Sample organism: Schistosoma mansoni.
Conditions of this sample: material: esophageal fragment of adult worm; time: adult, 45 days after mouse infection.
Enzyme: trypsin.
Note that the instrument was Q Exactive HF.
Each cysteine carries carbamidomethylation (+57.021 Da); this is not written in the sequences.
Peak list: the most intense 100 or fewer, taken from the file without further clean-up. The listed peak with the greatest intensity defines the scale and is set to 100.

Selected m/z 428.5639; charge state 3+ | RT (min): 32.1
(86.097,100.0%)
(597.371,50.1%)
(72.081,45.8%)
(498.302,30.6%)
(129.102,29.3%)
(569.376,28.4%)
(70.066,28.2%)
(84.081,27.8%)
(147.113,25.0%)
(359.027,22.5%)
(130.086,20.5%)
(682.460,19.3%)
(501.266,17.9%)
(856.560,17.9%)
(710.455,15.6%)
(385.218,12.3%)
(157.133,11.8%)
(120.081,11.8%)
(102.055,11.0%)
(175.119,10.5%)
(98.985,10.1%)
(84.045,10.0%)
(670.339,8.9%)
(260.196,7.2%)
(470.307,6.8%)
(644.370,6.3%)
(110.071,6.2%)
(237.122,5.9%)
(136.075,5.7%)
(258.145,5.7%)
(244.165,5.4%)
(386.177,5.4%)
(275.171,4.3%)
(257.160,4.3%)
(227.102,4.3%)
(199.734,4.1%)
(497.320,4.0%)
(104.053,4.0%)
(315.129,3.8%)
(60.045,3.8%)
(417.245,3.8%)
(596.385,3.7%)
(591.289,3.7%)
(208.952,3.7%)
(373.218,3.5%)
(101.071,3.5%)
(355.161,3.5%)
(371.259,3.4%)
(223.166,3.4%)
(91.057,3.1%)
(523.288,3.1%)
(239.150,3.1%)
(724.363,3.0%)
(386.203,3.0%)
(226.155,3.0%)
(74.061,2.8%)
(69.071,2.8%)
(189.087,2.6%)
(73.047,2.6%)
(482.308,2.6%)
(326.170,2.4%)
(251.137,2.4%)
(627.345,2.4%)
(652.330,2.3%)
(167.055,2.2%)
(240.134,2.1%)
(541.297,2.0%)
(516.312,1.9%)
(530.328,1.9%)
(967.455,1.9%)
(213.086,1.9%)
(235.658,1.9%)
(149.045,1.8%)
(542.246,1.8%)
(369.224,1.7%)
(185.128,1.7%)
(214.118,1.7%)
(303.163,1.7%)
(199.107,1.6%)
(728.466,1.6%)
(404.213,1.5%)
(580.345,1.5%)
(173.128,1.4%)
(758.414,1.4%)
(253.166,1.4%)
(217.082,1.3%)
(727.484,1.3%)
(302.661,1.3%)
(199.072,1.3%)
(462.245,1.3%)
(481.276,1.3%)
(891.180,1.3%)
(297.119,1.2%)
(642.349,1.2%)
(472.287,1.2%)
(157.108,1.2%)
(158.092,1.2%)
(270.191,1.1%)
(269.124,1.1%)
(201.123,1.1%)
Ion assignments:
- y1 +K, 147.113
- y1^2+, 74.061
- y2 +Q, 275.171
- y3 +E, 404.213
- y4 +P, 501.266
- y4^2+, 251.137
- b2 +KP, 226.155
- b5 +DLS, 541.297
- b6 +E, 670.339
- y1-18, 129.102
- y1-17, 130.086
- y2-18, 257.160
- y2-17, 258.145
- y3-18, 386.203
- b5-18, 523.288
- b6-18, 652.330
- int. PDL, 326.170
- int. PEQ, 355.161
- int. PDLSE, 542.246
- immonium S, 60.045
- immonium P, 70.066
- immonium E-18, 84.045
- immonium K-17, 84.081
- immonium L/I, 86.097
- immonium Q, 101.071
- immonium E, 102.055
Leading candidate: KPDLSEIPEQK
Estimated probability: 0.99
Competing matches: n/a
Calculated monoisotopic mass: 1282.6769 Da | Precursor mass error: -5.5 ppm | Order not fixed by the main ion series: K1-P2, D3-S5
Probable co-eluting peptide: VNNLLER (2+), giving y1 175.119, b2 214.118, y3 417.245, y4 530.328, y5 644.370, y6 758.414